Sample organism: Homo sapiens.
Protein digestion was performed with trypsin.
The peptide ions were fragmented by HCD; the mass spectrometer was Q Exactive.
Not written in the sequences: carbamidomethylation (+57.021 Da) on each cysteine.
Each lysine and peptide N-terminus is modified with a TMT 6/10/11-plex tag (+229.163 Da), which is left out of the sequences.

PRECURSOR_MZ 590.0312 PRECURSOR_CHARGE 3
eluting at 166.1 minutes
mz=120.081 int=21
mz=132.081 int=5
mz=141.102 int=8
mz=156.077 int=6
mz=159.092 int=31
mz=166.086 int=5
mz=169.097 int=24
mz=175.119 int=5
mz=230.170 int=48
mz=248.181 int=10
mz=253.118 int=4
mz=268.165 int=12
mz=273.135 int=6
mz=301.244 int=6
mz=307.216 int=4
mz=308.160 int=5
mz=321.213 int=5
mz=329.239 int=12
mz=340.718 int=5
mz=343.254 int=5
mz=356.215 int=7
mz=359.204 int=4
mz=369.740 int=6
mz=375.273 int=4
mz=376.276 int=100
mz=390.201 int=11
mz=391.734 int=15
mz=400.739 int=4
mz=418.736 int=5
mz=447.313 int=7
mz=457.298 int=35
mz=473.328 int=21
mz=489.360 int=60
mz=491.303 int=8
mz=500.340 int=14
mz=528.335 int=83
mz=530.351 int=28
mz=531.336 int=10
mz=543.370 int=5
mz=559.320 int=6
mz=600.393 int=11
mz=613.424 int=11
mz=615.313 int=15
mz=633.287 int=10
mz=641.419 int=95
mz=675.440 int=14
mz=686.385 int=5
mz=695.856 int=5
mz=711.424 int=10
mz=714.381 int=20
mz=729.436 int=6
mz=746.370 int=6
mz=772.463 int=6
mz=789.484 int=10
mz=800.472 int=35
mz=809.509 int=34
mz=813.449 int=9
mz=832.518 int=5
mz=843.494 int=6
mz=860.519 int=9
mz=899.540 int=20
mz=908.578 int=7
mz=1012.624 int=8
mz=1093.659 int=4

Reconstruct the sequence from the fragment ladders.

From precursor m/z 590.0312 and charge 3+, the neutral mass comes to 1767.072 Da.

The y-ion series, read from the C-terminus, with a start of 19.018 (water plus a proton):
y1 376.276: +357.258 = K(+229.16)
y2 489.360: +113.084 = L/I
y3 675.440: +186.080 = W
y4 789.484: +114.044 = N
y5 860.519: +71.035 = A
The gap from the last y ion to the whole peptide (MH+) is 907.56, which corresponds to unidentified residues

Beginning at a proton (1.007), read the b ions from the N-terminus:
b1 329.239: +328.232 = V with the terminal +229.16
b2 457.298: +128.059 = Q
b3 528.335: +71.037 = A
b4 641.419: +113.084 = L/I
b6 809.509: +168.090 = a gap that could be A + P
b7 908.578: +99.069 = V
b9 1093.659: +185.081 = a gap that could be A + N, or G + Q
The whole peptide (MH+ - H2O) lies 656.41 above the last b ion, matching unidentified residues

Together the steps give VQAL<168.090>VANWLK, with each open stretch written as its mass. L is written for L/I.

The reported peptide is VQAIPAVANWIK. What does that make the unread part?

PA weighs 168.090, for the gap of 168.090.
Calculated mass 1767.081 Da; observed 1767.072 Da.

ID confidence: 90%
Peak identities: 141.102: internal-PA-CO; 159.092: W immonium; 169.097: internal-PA; 230.170: tag ion; 268.165: internal-PAV; 301.244: a1; 329.239: b1; 376.276: y1; 457.298: b2; 489.360: y2; 500.340: a3; 528.335: b3; 613.424: a4; 641.419: b4; 675.440: y3; 772.463: y4-NH3; 789.484: y4; 809.509: b6; 843.494: y5-NH3; 860.519: y5; 908.578: b7; 1093.659: b9